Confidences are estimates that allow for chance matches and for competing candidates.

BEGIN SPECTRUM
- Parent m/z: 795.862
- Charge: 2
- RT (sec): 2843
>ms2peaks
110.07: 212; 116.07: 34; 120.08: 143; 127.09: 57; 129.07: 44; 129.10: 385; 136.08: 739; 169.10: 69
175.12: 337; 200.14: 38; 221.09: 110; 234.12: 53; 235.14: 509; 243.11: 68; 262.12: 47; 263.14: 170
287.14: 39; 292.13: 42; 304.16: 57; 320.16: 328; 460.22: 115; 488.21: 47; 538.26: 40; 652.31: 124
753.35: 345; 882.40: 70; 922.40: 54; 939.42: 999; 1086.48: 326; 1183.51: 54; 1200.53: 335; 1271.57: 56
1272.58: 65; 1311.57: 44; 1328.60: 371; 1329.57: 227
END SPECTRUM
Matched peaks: 175.12 y1 +R, 304.16 y2 +E, 538.26 y4 +AY, 753.35 y6 +TN, 882.40 y7 +E, 1086.48 y9 +FG, 1200.53 y10 +N, 1271.57 y11 +A, 1328.60 y12 +G, 263.14 b2 +VY, 320.16 b3 +G, 652.31 b6 +ANF, 939.42 b9 +GET, 287.14 y2-NH3, 1183.51 y10-NH3, 1311.57 y12-NH3, 488.21 b5-NH3, 922.40 b9-NH3, 235.14 a2, 129.07 internal-GA, 221.09 internal-YG, 234.12 internal-NF-CO, 243.11 internal-GAN, 262.12 internal-NF, 292.13 internal-YGA, 120.08 F immonium, 136.08 Y immonium, 1272.58 y11+i
Call: VYGANFGETNAYER
Probability: 99%
Close rivals: n/a
Theoretical neutral mass: 1589.7110 Da | Matched intensity: 83% | Backbone bonds with an ion: 11 of 13 | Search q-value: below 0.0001 | Protein: Pyruvate dehydrogenase phosphatase regulatory subunit, mitochondrial (DPMN_179760, A0A9D4EHQ1) | Protein positions: 497-510 | Taxon: Dreissena polymorpha | Residues the ladder does not order: V1-Y2, A11-Y12

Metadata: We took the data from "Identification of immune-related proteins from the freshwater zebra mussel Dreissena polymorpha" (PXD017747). Origin (species): Dreissena polymorpha. The proteins had been digested by trypsin. Instrument | Q Exactive HF.